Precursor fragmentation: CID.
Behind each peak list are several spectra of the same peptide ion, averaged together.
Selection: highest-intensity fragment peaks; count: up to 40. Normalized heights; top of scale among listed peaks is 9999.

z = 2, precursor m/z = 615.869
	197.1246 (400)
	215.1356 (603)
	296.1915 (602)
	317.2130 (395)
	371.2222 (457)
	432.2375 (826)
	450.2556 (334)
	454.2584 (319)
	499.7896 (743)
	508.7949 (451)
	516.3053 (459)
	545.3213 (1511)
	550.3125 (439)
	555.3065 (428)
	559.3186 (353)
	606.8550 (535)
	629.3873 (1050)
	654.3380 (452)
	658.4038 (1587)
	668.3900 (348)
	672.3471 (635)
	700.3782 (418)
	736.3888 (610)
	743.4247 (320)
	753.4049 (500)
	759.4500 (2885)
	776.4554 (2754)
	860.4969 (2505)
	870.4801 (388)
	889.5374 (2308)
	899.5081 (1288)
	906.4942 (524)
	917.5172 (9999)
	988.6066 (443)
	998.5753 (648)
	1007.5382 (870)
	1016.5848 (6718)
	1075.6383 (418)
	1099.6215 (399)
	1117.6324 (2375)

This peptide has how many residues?
It has 12 residues.

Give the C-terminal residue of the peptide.
K = lysine.

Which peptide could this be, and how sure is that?
ITVGTTLLDAVK - 0.99

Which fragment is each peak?
y9 917.5172; y10 1016.5848; y7 759.4500; y8 860.4969; y11 1117.6324; y6 658.4038; y5 545.3213; y9-H2O 899.5081; y4 432.2375; y10-H2O++ 499.7896; y10-H2O 998.5753; b2 215.1356; b3-H2O 296.1915; precursor-H2O++ 606.8550; b4 371.2222; y10++ 508.7949; y11-H2O++ 550.3125; b6-H2O 555.3065; b2-H2O 197.1246; y11-H2O 1099.6215; y3 317.2130; y11++ 559.3186; b7-H2O 668.3900; y9-H2O++ 450.2556; b5-H2O 454.2584